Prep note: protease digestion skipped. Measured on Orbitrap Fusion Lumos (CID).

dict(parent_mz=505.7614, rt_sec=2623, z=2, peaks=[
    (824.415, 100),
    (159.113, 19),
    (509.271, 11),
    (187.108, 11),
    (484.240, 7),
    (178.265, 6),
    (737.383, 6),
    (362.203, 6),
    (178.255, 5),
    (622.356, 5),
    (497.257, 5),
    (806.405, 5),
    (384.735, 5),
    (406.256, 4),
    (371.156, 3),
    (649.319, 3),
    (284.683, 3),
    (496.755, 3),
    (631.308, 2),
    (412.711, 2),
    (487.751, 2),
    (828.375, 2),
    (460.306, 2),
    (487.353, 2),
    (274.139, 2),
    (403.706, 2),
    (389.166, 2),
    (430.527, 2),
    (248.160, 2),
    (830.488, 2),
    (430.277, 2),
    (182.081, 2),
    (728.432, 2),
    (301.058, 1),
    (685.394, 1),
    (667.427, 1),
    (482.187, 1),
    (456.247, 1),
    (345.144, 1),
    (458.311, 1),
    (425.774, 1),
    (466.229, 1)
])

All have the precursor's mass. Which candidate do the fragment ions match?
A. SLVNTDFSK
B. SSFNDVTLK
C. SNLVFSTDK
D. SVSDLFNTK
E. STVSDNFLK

D
Ion types: b and y; matched: 0 for A, 1 for B, 0 for C, 11 for D and 0 for E.

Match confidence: 0.99
Fragment annotation:
159.113 → a2
187.108 → b2
248.160 → y2
274.139 → b3
362.203 → y3
371.156 → b4-H2O
389.166 → b4
403.706 → y7-H2O^2+
412.711 → y7^2+
484.240 → b5-H2O
496.755 → parent-H2O^2+
509.271 → y4
622.356 → y5
631.308 → b6-H2O
649.319 → b6
737.383 → y6
806.405 → y7-H2O
824.415 → y7